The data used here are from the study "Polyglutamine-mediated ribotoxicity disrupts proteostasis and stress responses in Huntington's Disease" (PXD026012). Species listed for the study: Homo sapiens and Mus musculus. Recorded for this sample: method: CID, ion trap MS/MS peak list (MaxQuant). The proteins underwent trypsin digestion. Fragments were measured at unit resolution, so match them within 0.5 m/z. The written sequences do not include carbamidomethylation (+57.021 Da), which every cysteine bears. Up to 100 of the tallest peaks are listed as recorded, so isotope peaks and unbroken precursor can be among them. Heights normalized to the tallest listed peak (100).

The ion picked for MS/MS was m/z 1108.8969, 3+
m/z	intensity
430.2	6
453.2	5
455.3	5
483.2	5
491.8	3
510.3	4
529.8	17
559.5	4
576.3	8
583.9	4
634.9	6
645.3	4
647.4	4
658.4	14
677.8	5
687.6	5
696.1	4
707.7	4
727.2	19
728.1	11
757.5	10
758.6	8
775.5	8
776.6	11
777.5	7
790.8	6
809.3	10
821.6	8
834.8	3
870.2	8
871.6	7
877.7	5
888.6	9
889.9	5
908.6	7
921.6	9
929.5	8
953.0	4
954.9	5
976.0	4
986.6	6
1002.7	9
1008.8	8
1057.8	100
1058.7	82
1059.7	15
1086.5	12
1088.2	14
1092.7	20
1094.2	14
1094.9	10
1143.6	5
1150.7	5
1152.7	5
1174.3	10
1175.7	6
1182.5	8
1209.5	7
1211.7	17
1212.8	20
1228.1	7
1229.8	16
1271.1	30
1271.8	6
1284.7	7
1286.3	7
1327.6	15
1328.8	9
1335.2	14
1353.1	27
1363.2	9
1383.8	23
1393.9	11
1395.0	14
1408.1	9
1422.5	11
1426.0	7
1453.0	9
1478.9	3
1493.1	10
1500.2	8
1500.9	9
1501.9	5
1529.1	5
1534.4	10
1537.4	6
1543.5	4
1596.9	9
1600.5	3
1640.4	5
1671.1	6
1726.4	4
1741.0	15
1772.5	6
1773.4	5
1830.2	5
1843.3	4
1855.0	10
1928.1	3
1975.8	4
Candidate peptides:
#1 [Carbamyl]-GQLCGVVLDLIPSNLSYPSPIPGSQLPSGCR, probability 0.40
Neutral mass: 3323.669 Da
Annotation: y10(2+) (529.8) | y5 (576.3) | y12(2+) (634.9) | b6 (658.4) | y14(2+) (727.2) | b7 (757.5) | y17(2+) (908.6) | y20(2+) (1057.8) | b22(2+) (1182.5) | b11 (1211.7) | y23(2+) (1228.1) | y24(2+) (1284.7) | y26(2+) (1383.8) | y14 (1453.0) | b17-H2O (1855.0)